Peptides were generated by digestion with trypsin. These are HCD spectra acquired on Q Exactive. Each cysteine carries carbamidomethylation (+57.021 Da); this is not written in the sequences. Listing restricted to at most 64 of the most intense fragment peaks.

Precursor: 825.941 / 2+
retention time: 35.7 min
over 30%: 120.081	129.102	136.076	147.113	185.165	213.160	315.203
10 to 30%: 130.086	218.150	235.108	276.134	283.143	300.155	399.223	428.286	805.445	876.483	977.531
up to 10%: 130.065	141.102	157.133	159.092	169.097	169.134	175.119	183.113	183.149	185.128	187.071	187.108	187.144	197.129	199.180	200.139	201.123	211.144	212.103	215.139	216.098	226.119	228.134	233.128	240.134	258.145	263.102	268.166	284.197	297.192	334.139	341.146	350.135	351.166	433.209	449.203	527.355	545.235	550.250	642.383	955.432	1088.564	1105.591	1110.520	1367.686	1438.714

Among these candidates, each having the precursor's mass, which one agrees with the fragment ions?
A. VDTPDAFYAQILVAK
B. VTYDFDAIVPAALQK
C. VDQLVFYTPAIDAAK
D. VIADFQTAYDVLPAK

Answer D: VIADFQTAYDVLPAK.

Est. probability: 0.99
Marked peaks: 120.08 (imm(F)), 129.10 (y1-H2O), 130.09 (y1-NH3), 136.08 (imm(Y)), 141.10 (int PA-CO), 147.11 (y1), 157.13 (int IA-CO), 169.10 (int PA), 183.15 (int LP-CO), 185.13 (int IA), 185.17 (a2), 187.07 (int AD), 200.14 (y2-H2O), 201.12 (y2-NH3), 211.14 (int LP), 213.16 (b2), 218.15 (y2), 235.11 (int AY), 263.10 (int DF), 276.13 (int FQ), 284.20 (b3), 297.19 (y3-H2O), 300.16 (int IAD), 315.20 (y3), 334.14 (int ADF), 350.14 (int AYD), 399.22 (b4), 428.29 (y4), 449.20 (int AYDV), 527.36 (y5), 642.38 (y6), 805.45 (y7), 876.48 (y8), 977.53 (y9), 1088.56 (y10-NH3), 1105.59 (y10), 1367.69 (y12), 1438.71 (y13)